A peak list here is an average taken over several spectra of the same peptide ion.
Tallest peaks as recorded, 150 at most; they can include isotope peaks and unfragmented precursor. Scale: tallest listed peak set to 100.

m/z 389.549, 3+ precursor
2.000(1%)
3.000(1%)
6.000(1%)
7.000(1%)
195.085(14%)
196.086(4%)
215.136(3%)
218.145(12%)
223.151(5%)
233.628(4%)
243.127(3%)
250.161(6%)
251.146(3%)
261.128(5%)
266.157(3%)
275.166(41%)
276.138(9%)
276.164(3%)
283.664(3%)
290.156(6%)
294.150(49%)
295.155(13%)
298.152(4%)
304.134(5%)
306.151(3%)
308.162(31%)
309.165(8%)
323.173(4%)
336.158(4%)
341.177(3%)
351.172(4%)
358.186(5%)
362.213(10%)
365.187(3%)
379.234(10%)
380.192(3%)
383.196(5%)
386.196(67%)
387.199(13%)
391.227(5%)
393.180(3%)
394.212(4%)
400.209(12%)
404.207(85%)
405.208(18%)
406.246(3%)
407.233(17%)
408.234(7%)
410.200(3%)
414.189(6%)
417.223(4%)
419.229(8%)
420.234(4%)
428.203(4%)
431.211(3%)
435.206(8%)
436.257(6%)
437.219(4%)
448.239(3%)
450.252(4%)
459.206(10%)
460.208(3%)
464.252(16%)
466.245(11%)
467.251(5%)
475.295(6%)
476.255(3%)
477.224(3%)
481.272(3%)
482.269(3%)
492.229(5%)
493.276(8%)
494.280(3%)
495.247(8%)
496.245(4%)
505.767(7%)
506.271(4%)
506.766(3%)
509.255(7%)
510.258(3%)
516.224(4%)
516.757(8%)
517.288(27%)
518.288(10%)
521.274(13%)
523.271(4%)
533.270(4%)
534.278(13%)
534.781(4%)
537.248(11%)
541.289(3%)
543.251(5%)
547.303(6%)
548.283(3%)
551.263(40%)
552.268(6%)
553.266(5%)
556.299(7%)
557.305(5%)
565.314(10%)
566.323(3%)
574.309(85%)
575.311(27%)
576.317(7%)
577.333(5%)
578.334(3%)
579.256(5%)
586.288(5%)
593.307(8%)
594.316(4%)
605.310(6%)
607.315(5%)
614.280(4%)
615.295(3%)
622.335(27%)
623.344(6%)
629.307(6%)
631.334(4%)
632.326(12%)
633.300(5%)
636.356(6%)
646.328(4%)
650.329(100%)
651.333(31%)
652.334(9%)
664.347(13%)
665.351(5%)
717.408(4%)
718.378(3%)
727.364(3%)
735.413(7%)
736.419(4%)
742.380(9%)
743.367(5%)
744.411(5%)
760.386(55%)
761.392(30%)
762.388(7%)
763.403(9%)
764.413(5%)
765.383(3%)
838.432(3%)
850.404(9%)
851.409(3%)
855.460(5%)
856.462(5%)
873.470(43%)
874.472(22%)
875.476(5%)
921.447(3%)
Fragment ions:
m/z 218.145: y2 +AK
m/z 275.166: y3 +G
m/z 404.207: y4 +E
m/z 517.288: y5 +L
m/z 574.309: y6 +G
m/z 760.386: y7 +W
m/z 873.470: y8 +L
m/z 505.767: y9 2+ +H
m/z 534.278: y10 2+ +G
m/z 294.150: b3 +VGH
m/z 407.233: b4 +L
m/z 593.307: b5 +W
m/z 650.329: b6 +G
m/z 763.403: b7 +L
m/z 386.196: y4-H2O
m/z 556.299: y6-H2O
m/z 742.380: y7-H2O
m/z 743.367: y7-NH3
m/z 855.460: y8-H2O
m/z 276.138: b3-H2O
m/z 632.326: b6-H2O
m/z 266.157: a3
m/z 379.234: a4
m/z 565.314: a5
m/z 622.335: a6
m/z 735.413: a7
m/z 195.085: internal GH
m/z 215.136: internal LE-CO
m/z 223.151: internal HL-CO
m/z 243.127: internal LE
m/z 251.146: internal HL
m/z 308.162: internal GHL
m/z 437.219: internal HLW
m/z 196.086: internal GH M+1
m/z 276.164: y3 M+1
m/z 295.155: b3 M+1
m/z 309.165: internal GHL M+1
m/z 387.199: y4-H2O M+1
m/z 405.208: y4 M+1
m/z 408.234: b4 M+1
m/z 506.271: y9 2+ M+1
m/z 506.766: y9 2+ M+2
m/z 518.288: y5 M+1
m/z 534.781: y10 2+ M+1
m/z 557.305: y6-H2O M+1
m/z 566.323: a5 M+1
m/z 575.311: y6 M+1
m/z 576.317: y6 M+2
m/z 594.316: b5 M+1
m/z 623.344: a6 M+1
m/z 651.333: b6 M+1
m/z 652.334: b6 M+2
m/z 736.419: a7 M+1
m/z 761.392: y7 M+1
m/z 762.388: y7 M+2
m/z 764.413: b7 M+1
m/z 856.462: y8-H2O M+1
m/z 874.472: y8 M+1
m/z 875.476: y8 M+2
Possible identities:
1) VGHLWGLEGAK - 99%
PTMs: none | Monoisotopic mass: 1165.6244 Da | Bond coverage: 9 of 10 | Stretches of unproven order: A10-K11

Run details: The sample was obtained from Zea mays. Fragmentation = CID.